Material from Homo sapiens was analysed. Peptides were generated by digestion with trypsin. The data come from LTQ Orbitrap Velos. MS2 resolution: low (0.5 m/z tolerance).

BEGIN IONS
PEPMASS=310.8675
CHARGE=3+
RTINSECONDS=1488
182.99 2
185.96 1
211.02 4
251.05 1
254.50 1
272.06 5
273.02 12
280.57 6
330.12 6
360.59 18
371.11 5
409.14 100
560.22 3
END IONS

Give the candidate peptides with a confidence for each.
LPVLHVPR (99%)

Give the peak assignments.
211.02 (b2+) | 272.06 (y2+) | 273.02 (y7+++) | 280.57 (b5++) | 330.12 (b6++) | 360.59 (y6++) | 371.11 (y3+) | 409.14 (y7++) | 560.22 (b5+)

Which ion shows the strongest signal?
The peak at m/z 409.14 belongs to y7++, i.e. the last 7 residues (PVLHVPR), charge 2+.